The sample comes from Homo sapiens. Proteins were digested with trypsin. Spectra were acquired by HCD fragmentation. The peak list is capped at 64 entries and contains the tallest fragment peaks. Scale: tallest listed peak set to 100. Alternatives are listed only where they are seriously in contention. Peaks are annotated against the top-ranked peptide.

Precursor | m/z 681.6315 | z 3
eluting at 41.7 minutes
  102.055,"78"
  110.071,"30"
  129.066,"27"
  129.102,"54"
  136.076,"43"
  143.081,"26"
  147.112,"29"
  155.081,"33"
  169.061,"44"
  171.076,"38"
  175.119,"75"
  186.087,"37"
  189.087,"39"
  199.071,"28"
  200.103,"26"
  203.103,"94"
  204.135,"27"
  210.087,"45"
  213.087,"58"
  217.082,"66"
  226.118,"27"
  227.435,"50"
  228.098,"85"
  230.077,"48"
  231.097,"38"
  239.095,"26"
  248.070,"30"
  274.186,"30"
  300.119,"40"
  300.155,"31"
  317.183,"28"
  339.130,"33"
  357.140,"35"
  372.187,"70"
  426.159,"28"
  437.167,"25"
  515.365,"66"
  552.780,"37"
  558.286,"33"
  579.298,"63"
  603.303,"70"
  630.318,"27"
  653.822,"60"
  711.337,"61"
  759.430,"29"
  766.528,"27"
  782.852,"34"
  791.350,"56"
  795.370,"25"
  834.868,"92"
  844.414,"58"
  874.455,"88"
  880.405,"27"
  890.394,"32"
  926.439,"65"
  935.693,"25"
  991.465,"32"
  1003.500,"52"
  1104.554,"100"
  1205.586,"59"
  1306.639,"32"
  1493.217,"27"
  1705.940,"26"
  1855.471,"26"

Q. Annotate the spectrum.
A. 175.119 = y1+ +R, 274.186 = y2+ +V, 515.365 = y4+ +LK, 759.430 = y6+ +ED, 874.455 = y7+ +D, 1003.500 = y8+ +E, 1104.554 = y9+ +T, 552.780 = y9++, 1205.586 = y10+ +T, 603.303 = y10++, 1306.639 = y11+ +T, 653.822 = y11++, 711.337 = y12++ +N[Deamidated], 791.350 = y13++ +C[Carbamidomethyl], 834.868 = y14++ +S, 782.852 = y13-NH3++, 890.394 = y15-H2O++, 228.098 = b3-H2O+, 357.140 = b4-H2O+, 102.055 = imm. E

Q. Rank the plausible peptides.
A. GSTESC[Carbamidomethyl]N[Deamidated]TTTEDEDLKVR
Confidence: confident, 99%

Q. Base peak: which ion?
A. The identity of the m/z 1104.554 peak is y9+: the last 9 residues (TEDEDLKVR), charge 1+.

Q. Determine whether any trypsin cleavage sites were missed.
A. 1 found, after K16.

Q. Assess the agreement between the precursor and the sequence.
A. Computed m/z 681.6321, giving -0.9 ppm error.